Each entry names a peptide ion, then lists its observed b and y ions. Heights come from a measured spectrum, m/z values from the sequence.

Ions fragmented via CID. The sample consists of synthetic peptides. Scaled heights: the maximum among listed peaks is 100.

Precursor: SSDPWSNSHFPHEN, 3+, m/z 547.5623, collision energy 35
175.0713 4 b2
200.0848 1 y3++
262.1034 1 y2
290.0983 7 b3
322.1454 1 y5++
387.1510 1 b4
390.6748 1 y6++
399.1623 1 y3
434.1908 1 y7++
491.2123 2 y8++
496.2150 2 y4
499.7018 1 b9++
534.7283 4 y9++
573.2303 1 b5
573.2360 1 b10++
621.7623 1 b11++
627.7679 7 y10++
643.2834 1 y5
660.2624 1 b6
690.2918 2 b12++
733.8078 100 y12++
754.8131 2 b13++
774.3053 1 b7
777.3239 7 y13++
780.3423 1 y6
867.3744 1 y7
981.4173 1 y8
1068.4493 1 y9
1254.5287 1 y10

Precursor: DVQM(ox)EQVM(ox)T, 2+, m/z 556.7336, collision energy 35
215.1026 5 b2
267.1009 19 y2
343.1612 10 b3
366.1693 57 y3
490.1966 28 b4
494.2279 25 y4
619.2392 40 b5
623.2705 11 y5
747.2978 100 b6
770.3059 10 y6
846.3662 51 b7
898.3645 4 y7
993.4016 16 b8
997.4329 2 y8

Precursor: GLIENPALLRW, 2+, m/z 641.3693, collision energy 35
171.1128 1 b2
205.0972 8 y1
284.1969 11 b3
361.1983 90 y2
378.2318 1 y6++
413.2395 16 b4
435.2532 2 y7++
474.2823 45 y3
499.7745 7 y8++
527.2824 32 b5
539.3244 45 b10++
556.3166 46 y9++
587.3664 22 y4
612.8586 14 y10++
624.3351 10 b6
658.4035 8 y5
695.3723 13 b7
755.4563 100 y6
808.4564 27 b8
869.4992 58 y7
921.5404 53 b9
998.5418 37 y8
1077.6415 33 b10
1111.6259 5 y9

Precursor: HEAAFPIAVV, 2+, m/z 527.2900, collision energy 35
217.1547 2 y2
267.1088 1 b2
288.1918 1 y3
327.1557 1 b6++
383.6978 1 b7++
401.2758 1 y4
409.1830 1 b4
419.2163 13 b8++
468.7505 100 b9++
498.3286 3 y5
556.2514 2 b5
645.3970 1 y6
653.3042 1 b6
716.4341 1 y7
766.3882 2 b7
787.4713 1 y8
837.4254 8 b8
936.4938 1 b9

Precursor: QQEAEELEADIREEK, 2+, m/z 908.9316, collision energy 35
257.1244 1 b2
276.1554 4 y2
386.1670 2 b3
405.1980 2 y3
457.2041 2 b4
495.2485 1 y8++
561.2991 15 y4
586.2467 2 b5
616.3119 5 y10++
674.3832 100 y5
680.8332 5 y11++
706.8362 3 b12++
715.2893 3 b6
716.3517 13 y12++
771.3575 6 b13++
780.8730 15 y13++
789.4101 20 y6
828.3734 7 b7
835.8788 33 b14++
844.9023 10 y14++
860.4472 33 y7
957.4160 7 b8
989.4898 25 y8
1028.4531 5 b9
1102.5739 21 y9
1143.4800 20 b10
1231.6165 16 y10
1256.5641 5 b11
1360.6591 6 y11
1412.6652 3 b12
1431.6962 8 y12
1541.7078 7 b13
1560.7388 6 y13
1670.7504 2 b14
1688.7974 1 y14

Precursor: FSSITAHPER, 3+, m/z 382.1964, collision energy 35
152.5844 1 y2++
175.1190 1 y1
201.1108 1 y3++
235.1077 13 b2
304.1616 2 y2
305.1588 1 y5++
322.1397 1 b3
355.6826 6 y6++
372.6874 1 b7++
401.2143 4 y3
412.2247 5 y7++
421.2138 1 b8++
435.2238 1 b4
455.7407 100 y8++
485.7351 1 b9++
499.2567 27 y9++
536.2715 1 b5
538.2732 2 y4
607.3086 1 b6
609.3104 1 y5
710.3580 1 y6
744.3675 1 b7
823.4421 1 y7
841.4203 1 b8
910.4741 1 y8

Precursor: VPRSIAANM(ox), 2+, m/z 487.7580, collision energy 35
166.0532 44 y1
197.1284 2 b2
277.1765 1 b5++
280.0962 51 y2
348.2136 2 b7++
351.1333 30 y3
353.2296 10 b3
389.6974 2 y7++
405.2350 19 b8++
422.1704 40 y4
438.2238 58 y8++
440.2616 7 b4
535.2545 4 y5
553.3456 52 b5
622.2865 6 y6
624.3828 91 b6
695.4199 100 b7
778.3876 7 y7
809.4628 92 b8
875.4404 5 y8

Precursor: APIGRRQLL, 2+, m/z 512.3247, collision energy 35
169.0972 11 b2
245.1860 29 y2
265.1765 1 y4++
282.1812 12 b3
326.2061 41 b6++
339.2027 3 b4
343.2270 4 y5++
371.7378 9 y6++
373.2445 12 y3
390.2354 100 b7++
428.2798 12 y7++
476.8062 26 y8++
495.3038 66 b5
529.3456 24 y4
651.4049 20 b6
685.4468 1 y5
742.4683 5 y6
779.4635 47 b7
855.5523 2 y7
892.5475 2 b8